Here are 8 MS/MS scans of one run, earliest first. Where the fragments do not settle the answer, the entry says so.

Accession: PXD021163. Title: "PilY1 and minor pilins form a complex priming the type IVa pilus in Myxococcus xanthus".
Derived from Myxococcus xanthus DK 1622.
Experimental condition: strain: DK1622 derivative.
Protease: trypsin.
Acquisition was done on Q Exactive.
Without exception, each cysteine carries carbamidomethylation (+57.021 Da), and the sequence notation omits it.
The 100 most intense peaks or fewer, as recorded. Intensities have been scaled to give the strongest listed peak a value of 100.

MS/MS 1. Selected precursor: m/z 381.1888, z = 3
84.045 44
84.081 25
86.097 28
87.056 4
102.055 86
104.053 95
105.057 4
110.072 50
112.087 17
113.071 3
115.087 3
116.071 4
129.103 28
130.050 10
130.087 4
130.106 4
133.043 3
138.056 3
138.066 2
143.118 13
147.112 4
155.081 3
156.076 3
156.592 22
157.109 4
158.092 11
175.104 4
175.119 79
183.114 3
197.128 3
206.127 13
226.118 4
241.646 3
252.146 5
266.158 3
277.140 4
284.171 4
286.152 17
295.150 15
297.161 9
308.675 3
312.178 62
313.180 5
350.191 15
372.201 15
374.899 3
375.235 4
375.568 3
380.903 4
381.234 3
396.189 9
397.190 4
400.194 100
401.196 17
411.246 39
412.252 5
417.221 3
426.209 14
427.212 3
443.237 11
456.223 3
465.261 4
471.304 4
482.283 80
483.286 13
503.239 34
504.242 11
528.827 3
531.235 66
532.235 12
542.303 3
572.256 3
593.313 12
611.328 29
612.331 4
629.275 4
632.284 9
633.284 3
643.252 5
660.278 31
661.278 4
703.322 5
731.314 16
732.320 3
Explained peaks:
- y1, 175.119
- y2, 312.178
- y2 2+, 156.592
- y3, 411.246
- y3 2+, 206.127
- y4, 482.283
- y4 2+, 241.646
- y5, 611.328
- b2, 286.152
- b3, 400.194
- b4, 531.235
- b5, 660.278
- b6, 731.314
- y1-H2O, 157.109
- y1-NH3, 158.092
- y2-NH3, 295.150
- y4-NH3, 465.261
- y5-H2O, 593.313
- y5-H2O 2+, 297.161
- b5-NH3, 643.252
- a3, 372.201
- a4, 503.239
- a5, 632.284
- a6, 703.322
- imm E-H2O, 84.045
- imm N, 87.056
- imm E, 102.055
- imm M, 104.053
- imm H, 110.072
- imm R-NH3, 112.087
- imm M isotope, 105.057
- y2 isotope, 313.180
- b3 isotope, 401.196
- y3 isotope, 412.252
- y4 isotope, 483.286
- a4 isotope, 504.242
- b4 isotope, 532.235
- y5 isotope, 612.331
- a5 isotope, 633.284
- b5 isotope, 661.278
- b6 isotope, 732.320
Proposed peptides:
  RENMEAVHR: secure, 99%
Molecular formula: C45H76N18O15S | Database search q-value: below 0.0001 | Order taken from the database: R1-E2

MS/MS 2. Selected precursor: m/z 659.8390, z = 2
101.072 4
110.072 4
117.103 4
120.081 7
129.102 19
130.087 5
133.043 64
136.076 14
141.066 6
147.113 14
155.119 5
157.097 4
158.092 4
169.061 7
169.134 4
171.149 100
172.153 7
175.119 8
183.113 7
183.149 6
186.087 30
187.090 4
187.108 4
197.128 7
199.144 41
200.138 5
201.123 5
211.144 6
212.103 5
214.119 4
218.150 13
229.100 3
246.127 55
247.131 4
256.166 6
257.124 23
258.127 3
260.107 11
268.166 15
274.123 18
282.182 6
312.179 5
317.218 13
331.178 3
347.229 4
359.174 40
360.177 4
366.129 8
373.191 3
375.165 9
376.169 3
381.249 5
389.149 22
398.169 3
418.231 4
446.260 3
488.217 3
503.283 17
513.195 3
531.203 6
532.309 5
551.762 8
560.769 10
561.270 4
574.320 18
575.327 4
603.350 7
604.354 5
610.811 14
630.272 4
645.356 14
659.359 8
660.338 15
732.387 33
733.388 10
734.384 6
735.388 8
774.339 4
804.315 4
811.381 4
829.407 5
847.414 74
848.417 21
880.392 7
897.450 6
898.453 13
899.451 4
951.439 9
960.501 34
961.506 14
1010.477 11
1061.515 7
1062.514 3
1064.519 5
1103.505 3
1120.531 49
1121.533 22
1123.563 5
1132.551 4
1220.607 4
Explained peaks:
- y1, 147.113
- y2, 218.150
- y3, 317.218
- y4, 446.260
- y5, 503.283
- y6, 574.320
- y7, 645.356
- y8, 732.387
- y9, 847.414
- y10, 960.501
- y11, 1120.531
- y11 2+, 560.769
- b2, 199.144
- b3, 359.174
- y1-H2O, 129.102
- y1-NH3, 130.087
- y2-H2O, 200.138
- y2-NH3, 201.123
- y9-H2O, 829.407
- y11-NH3, 1103.505
- y11-H2O 2+, 551.762
- a2, 171.149
- a3, 331.178
- int. CL-CO, 246.127
- int. VC, 260.107
- int. CL, 274.123
- int. VCL, 373.191
- int. CLD, 389.149
- int. VCLD, 488.217
- imm C(cam), 133.043
- a2 isotope, 172.153
- int. CL-CO isotope, 247.131
- b3 isotope, 360.177
- y11 2+ isotope, 561.270
- y6 isotope, 575.327
- y8 isotope, 733.388
- y8 2nd isotope, 734.384
- y9 isotope, 848.417
- y10 isotope, 961.506
- y11 isotope, 1121.533
Proposed peptides:
  VVCLDSAAGEVAK: secure, 99%
Molecular formula: C55H95N15O20S | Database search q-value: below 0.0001 | Order taken from the database: none
Probable co-eluting peptide: VPLAQGTFTEEK/2 at m/z 660.35, with b2 197.128, b4 381.249, y7 811.381, y9 1010.477, y10 1123.563, y11 1220.607

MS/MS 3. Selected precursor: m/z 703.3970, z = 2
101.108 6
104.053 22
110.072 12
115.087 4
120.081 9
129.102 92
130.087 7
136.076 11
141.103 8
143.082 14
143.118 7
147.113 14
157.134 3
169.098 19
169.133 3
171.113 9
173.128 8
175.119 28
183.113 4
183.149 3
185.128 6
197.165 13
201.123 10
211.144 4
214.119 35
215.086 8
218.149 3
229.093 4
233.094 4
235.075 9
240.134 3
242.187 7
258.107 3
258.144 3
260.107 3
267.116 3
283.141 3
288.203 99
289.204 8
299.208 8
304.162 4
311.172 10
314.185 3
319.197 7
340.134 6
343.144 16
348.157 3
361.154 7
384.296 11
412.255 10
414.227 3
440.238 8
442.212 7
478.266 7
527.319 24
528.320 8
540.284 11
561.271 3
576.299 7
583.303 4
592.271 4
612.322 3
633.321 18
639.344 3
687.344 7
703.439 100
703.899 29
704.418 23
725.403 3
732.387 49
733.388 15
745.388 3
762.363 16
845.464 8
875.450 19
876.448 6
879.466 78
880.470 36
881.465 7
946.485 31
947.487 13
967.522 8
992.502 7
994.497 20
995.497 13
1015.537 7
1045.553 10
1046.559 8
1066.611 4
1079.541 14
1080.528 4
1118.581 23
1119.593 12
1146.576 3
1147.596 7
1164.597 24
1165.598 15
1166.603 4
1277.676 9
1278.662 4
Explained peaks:
- y1, 175.119
- y2, 288.203
- y4, 540.284
- y7, 879.466
- y7 2+, 440.238
- y8, 994.497
- y10, 1164.597
- y11, 1277.676
- y11 2+, 639.344
- b2, 242.187
- b3, 299.208
- b5, 527.319
- b10, 1118.581
- y10-H2O, 1146.576
- a1, 101.108
- int. PLEHD, 592.271
- imm H, 110.072
- y2 isotope, 289.204
- b5 isotope, 528.320
- y7 isotope, 880.470
- y8 isotope, 995.497
- b10 isotope, 1119.593
- y10 isotope, 1165.598
- y10 2nd isotope, 1166.603
Proposed peptides:
  KIGIDPLEHDIR: secure, 99%
Molecular formula: C62H104N18O19 | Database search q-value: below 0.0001 | Order taken from the database: P6-E8, H9-D10

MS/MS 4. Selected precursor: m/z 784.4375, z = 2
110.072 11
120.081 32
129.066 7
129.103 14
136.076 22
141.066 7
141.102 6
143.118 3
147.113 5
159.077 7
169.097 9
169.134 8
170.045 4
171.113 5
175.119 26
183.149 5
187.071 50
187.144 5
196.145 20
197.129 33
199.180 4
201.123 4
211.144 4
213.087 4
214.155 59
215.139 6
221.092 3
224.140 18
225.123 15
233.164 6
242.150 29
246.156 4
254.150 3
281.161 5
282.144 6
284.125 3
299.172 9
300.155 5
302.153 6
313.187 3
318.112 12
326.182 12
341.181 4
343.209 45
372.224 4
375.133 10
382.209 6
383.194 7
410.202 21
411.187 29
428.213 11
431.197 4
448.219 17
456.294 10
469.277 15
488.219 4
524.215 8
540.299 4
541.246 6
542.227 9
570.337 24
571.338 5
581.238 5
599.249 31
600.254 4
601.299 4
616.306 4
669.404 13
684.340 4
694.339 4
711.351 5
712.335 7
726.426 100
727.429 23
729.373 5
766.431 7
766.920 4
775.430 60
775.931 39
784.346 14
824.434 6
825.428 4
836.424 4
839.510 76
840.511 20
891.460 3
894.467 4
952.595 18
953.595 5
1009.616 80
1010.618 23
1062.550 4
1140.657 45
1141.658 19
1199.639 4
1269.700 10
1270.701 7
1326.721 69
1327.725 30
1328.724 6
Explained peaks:
- y1, 175.119
- y2, 246.156
- y3, 343.209
- y4, 456.294
- y5, 570.337
- y6, 669.404
- y7, 726.426
- y8, 839.510
- y9, 952.595
- y10, 1009.616
- y11, 1140.657
- y12, 1269.700
- y13, 1326.721
- b2, 242.150
- b3, 299.172
- b4, 428.213
- y3-NH3, 326.182
- b2-H2O, 224.140
- b2-NH3, 225.123
- b3-H2O, 281.161
- b3-NH3, 282.144
- b4-H2O, 410.202
- b4-NH3, 411.187
- b5-H2O, 541.246
- b5-NH3, 542.227
- b6-NH3, 599.249
- b7-H2O, 711.351
- b7-NH3, 712.335
- b8-H2O, 824.434
- a2, 214.155
- p-H2O 2+, 775.430
- int. PA-CO, 141.102
- int. LG-CO, 143.118
- int. GE-CO, 159.077
- int. PA, 169.097
- int. LG, 171.113
- int. LP-CO, 183.149
- int. GE, 187.071
- int. LP, 211.144
- int. LGE, 300.155
- int. MGL, 302.153
- int. GEM, 318.112
- int. GEMG, 375.133
- int. LGEM, 431.197
- y5 isotope, 571.338
- b6-NH3 isotope, 600.254
- y7 isotope, 727.429
- p-H2O 2+ isotope, 775.931
- y8 isotope, 840.511
- y9 isotope, 953.595
- y10 isotope, 1010.618
- y11 isotope, 1141.658
- y12 isotope, 1270.701
- y13 isotope, 1327.725
- y13 2nd isotope, 1328.724
Proposed peptides:
  QLGEMGLLGVNLPAR: secure, 99%
Molecular formula: C68H118N20O20S | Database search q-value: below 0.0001 | Order taken from the database: Q1-L2

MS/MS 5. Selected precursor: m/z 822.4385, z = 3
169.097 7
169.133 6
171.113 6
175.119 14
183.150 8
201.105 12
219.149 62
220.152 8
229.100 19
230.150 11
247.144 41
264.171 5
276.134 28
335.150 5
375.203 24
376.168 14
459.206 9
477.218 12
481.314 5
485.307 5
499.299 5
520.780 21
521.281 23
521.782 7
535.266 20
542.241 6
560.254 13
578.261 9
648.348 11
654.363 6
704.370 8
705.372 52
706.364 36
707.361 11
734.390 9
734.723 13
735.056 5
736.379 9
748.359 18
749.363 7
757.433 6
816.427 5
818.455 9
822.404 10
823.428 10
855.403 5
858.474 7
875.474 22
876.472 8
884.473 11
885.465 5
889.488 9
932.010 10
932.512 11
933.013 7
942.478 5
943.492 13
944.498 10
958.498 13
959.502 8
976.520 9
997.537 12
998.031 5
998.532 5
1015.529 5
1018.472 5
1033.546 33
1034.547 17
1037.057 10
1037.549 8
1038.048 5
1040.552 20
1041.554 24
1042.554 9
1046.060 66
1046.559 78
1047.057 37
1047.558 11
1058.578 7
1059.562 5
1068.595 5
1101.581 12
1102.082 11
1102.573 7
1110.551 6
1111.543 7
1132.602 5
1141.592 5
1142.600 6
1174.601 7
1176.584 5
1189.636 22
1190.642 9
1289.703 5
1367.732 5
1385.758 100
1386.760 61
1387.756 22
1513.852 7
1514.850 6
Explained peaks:
- y1, 175.119
- y2, 335.150
- y4, 535.266
- y5, 648.348
- y6, 705.372
- y7, 818.455
- y8, 875.474
- y9, 976.520
- y10, 1033.546
- y11, 1132.602
- y12, 1189.636
- y14, 1385.758
- y15, 1513.852
- y15 2+, 757.433
- y17 2+, 858.474
- y18 2+, 932.010
- y19 2+, 997.537
- y20 2+, 1046.060
- b2, 247.144
- b3, 375.203
- y10-H2O, 1015.529
- y14-H2O, 1367.732
- y20-H2O 2+, 1037.057
- y21-NH3 2+, 1101.581
- a2, 219.149
- p-H2O 3+, 816.427
- int. GL, 171.113
- int. PM-CO, 201.105
- int. PM, 229.100
- int. TK, 230.150
- int. FQ, 276.134
- int. PMF, 376.168
- int. PMFT, 477.218
- int. PMFTT, 578.261
- int. PMFTTK, 706.364
- a2 isotope, 220.152
- int. PMFTTK isotope, 707.361
- y8 isotope, 876.472
- y18 2+ isotope, 932.512
- y18 2+ 2nd isotope, 933.013
- y19 2+ isotope, 998.031
- y19 2+ 2nd isotope, 998.532
- y10 isotope, 1034.547
- y20-H2O 2+ isotope, 1037.549
- y20-H2O 2+ 2nd isotope, 1038.048
- y20 2+ isotope, 1046.559
- y20 2+ 2nd isotope, 1047.057
- y20 2+ 3rd isotope, 1047.558
- y21-NH3 2+ isotope, 1102.082
- y12 isotope, 1190.642
- y14 isotope, 1386.760
- y14 2nd isotope, 1387.756
- y15 isotope, 1514.850
Proposed peptides:
  VFQPMFTTKPVGVGTGLGLSICR: secure, 99%
Molecular formula: C111H181N29O30S2 | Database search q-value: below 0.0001 | Order taken from the database: V1-F2, P10-V11, S20-I21

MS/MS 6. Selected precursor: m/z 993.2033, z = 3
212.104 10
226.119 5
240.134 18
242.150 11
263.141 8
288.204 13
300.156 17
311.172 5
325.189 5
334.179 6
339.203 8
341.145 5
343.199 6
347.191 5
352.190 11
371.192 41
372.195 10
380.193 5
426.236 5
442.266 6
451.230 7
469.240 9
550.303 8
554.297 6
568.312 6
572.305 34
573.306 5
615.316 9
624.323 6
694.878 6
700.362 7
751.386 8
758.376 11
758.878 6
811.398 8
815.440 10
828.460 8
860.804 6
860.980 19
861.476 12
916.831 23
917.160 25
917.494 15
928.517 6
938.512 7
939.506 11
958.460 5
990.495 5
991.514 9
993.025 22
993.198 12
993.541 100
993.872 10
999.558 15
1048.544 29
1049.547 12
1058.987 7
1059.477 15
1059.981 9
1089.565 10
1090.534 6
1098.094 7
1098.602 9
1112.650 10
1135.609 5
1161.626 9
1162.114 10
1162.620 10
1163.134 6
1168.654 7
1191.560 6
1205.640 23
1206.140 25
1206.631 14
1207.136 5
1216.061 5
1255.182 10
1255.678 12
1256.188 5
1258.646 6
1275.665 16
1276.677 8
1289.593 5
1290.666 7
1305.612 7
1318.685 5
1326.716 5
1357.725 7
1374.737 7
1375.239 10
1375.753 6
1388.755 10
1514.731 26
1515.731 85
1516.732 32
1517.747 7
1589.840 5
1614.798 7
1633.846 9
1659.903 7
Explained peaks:
- y3, 347.191
- y5, 572.305
- y6, 700.362
- y7, 828.460
- y9, 1048.544
- y10, 1161.626
- y11, 1275.665
- y12, 1388.755
- y12 2+, 694.878
- y15, 1659.903
- y20 2+, 1098.094
- y23 2+, 1205.640
- y24 2+, 1255.182
- y27 2+, 1374.737
- y27 3+, 916.831
- b6, 469.240
- b7, 568.312
- b15, 1318.685
- b18, 1589.840
- y5-H2O, 554.297
- y11-NH3, 1258.646
- y20-NH3 2+, 1089.565
- b3-H2O, 212.104
- b5-H2O, 380.193
- b6-H2O, 451.230
- b7-H2O, 550.303
- p 3+, 993.198
- int. APA, 240.134
- int. AAV, 242.150
- int. APAA, 311.172
- int. LGY, 334.179
- int. PAAV, 339.203
- int. PAAVS, 426.236
- y5 isotope, 573.306
- y27 3+ isotope, 917.160
- y27 3+ 2nd isotope, 917.494
- y9 isotope, 1049.547
- y20 2+ isotope, 1098.602
- y10 isotope, 1162.620
- y23 2+ isotope, 1206.140
- y23 2+ 2nd isotope, 1206.631
- y23 2+ 3rd isotope, 1207.136
- y24 2+ isotope, 1255.678
- y24 2+ 2nd isotope, 1256.188
- y11 isotope, 1276.677
- y27 2+ isotope, 1375.239
Proposed peptides:
  GTAPAAVSGAHADLVSALLNLGYKQPQAEK: probable, 90%
Molecular formula: C131H213N37O42 | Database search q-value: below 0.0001 | Order taken from the database: G1-A3, P4-A6, S8-A10, H11-V15, S16-L18, G22-Y23, P26-Q27, A28-K30
Probable co-eluting peptide: DLADQSNMLAINAAIEAAR/2 at m/z 994.00, with b3 300.156, y8 815.440, y9 928.517, y10 999.558, b10 1059.477, y11 1112.650, y13 1357.725

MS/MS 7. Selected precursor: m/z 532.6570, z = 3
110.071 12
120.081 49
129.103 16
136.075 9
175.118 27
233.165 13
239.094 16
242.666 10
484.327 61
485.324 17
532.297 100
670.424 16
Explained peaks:
- y1, 175.118
- y4, 484.327
- y4 2+, 242.666
- y6, 670.424
- a2, 233.165
- imm F, 120.081
Proposed peptides:
  LFPAVGLEVSVPLVR: uncertain, 60%
  another sequence or form: uncertain, 40%

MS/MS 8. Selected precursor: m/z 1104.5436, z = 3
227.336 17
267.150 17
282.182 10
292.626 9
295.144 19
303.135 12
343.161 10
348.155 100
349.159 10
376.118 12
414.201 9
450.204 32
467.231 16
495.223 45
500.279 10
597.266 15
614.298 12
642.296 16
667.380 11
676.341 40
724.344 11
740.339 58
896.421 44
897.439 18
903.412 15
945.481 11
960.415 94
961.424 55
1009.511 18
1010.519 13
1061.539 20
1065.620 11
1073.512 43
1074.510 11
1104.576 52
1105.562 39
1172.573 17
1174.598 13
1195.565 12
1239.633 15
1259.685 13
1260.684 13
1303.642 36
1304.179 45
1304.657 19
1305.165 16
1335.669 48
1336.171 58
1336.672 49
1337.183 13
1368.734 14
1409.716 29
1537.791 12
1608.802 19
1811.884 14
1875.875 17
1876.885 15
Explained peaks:
- y6, 740.339
- y7, 903.412
- y8, 960.415
- y9, 1073.512
- y10, 1172.573
- y11, 1303.642
- y16, 1875.875
- y24 2+, 1335.669
- b3, 348.155
- b4, 495.223
- b5, 642.296
- y6-CH4SO, 676.341
- y8-CH4SO, 896.421
- y9-CH4SO, 1009.511
- y16-CH4SO, 1811.884
- b19-H2O 2+, 1061.539
- a4, 467.231
- a5, 614.298
- int. FF-CO, 267.150
- int. PLA, 282.182
- int. FF, 295.144
- b3 isotope, 349.159
- y8 isotope, 961.424
- y9-CH4SO isotope, 1010.519
- y9 isotope, 1074.510
- y24 2+ isotope, 1336.171
- y24 2+ 2nd isotope, 1336.672
- y24 2+ 3rd isotope, 1337.183
- y16 isotope, 1876.885
Proposed peptides:
  AEFFFPLATQGVKPNDFVMVLGYPGM[Oxidation]TYR: probable, 90%
Molecular formula: C156H227N35O41S2 | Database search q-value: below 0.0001 | Order taken from the database: A1-F3, P6-K13, P14-V18, P24-R29